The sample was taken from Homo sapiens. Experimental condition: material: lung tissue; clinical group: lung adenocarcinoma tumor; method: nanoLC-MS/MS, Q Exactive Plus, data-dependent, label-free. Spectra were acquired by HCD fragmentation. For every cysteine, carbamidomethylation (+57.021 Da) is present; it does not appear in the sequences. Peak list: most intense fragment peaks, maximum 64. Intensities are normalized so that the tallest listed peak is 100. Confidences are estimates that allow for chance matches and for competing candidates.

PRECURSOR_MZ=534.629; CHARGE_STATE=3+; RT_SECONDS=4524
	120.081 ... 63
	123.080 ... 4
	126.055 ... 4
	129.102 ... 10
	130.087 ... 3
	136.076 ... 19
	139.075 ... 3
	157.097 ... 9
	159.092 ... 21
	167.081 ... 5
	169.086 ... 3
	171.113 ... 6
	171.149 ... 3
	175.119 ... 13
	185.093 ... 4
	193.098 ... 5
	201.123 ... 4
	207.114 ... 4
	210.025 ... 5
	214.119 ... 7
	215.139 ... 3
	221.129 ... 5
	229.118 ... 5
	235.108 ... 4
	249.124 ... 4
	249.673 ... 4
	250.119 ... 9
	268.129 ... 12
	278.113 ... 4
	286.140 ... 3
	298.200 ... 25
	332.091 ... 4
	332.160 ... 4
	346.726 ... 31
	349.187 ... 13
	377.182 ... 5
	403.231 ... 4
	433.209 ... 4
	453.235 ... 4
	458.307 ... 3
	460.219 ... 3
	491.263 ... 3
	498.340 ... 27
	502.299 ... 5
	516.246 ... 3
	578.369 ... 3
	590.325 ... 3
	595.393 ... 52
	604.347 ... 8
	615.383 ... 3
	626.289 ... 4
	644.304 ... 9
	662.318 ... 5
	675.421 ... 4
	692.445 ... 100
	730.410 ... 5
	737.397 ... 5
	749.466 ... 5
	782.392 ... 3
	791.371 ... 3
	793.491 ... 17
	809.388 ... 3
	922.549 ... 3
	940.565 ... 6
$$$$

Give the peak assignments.
175.119 -> y(1) | 498.340 -> y(4) | 249.673 -> y(4)++ | 595.393 -> y(5) | 298.200 -> y(5)++ | 692.445 -> y(6) | 346.726 -> y(6)++ | 793.491 -> y(7) | 940.565 -> y(8) | 157.097 -> b(2) | 214.119 -> b(3) | 377.182 -> b(4) | 662.318 -> b(7) | 809.388 -> b(8) | 578.369 -> y(5)-NH3 | 675.421 -> y(6)-NH3 | 922.549 -> y(8)-H2O | 604.347 -> y(11)-H2O++ | 644.304 -> b(7)-H2O | 791.371 -> b(8)-H2O | 129.102 -> a(2) | 349.187 -> a(4) | 167.081 -> internal PS-H2O | 185.093 -> internal PS | 221.129 -> internal TF-CO | 249.124 -> internal TF | 268.129 -> internal PST-H2O | 278.113 -> internal GGY | 286.140 -> internal PST | 433.209 -> internal PSTF | 120.081 -> imm(F) | 136.076 -> imm(Y)

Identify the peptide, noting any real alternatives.
VGGYPSTFTPPPLLR
Assignment confidence: confident

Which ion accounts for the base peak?
The signal at m/z 692.445 corresponds to y(6), namely the last 6 residues (PPPLLR), charge 1+.

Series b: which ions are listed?
b2, b3, b4, b7 and b8.